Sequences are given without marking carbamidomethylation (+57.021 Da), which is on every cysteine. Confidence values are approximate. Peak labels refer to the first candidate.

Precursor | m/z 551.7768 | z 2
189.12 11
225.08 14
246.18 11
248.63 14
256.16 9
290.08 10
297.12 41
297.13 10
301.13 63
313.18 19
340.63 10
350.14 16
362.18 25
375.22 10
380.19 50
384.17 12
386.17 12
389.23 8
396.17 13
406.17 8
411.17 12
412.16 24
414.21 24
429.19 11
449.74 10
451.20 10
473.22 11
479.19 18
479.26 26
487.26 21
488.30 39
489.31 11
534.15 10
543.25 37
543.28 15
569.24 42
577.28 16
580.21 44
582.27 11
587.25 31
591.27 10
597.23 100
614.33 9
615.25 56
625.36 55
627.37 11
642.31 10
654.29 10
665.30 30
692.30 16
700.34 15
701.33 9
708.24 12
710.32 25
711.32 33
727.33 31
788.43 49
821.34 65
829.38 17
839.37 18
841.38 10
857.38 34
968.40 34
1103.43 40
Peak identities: 246.18 = y2 | 297.12 = b3-H2O | 313.18 = y5^2+ | 362.18 = int HIE-H2O | 375.22 = y3 | 380.19 = int HIE | 414.21 = int YHI | 429.19 = b7^2+ | 449.74 = y7-H2O^2+ | 479.26 = int HIEV | 487.26 = y8^2+ | 488.30 = y4 | 543.25 = prec-NH3^2+ | 587.25 = a5 | 597.23 = b5-H2O | 615.25 = b5 | 625.36 = y5 | 710.32 = b6-H2O | 711.32 = b6-NH3 | 788.43 = y6 | 829.38 = a7 | 839.37 = b7-H2O | 857.38 = b7
First choice: EGQYHIEVK
Posterior probability: 99%
Elemental formula: C49H75N13O16
Theoretical neutral mass: 1101.5455 Da
Precursor mass error: -5.8 ppm
Backbone bonds with an ion: 6 of 8
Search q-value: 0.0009
Protein: Complement C3-like (LOC116042833, A0A8C9X3F2)
Observed mass: 1101.539 Da
Residues the ladder does not order: G2-Q3, V8-K9

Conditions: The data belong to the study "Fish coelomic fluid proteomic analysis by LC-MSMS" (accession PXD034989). enzyme=trypsin. Instrument = timsTOF Pro.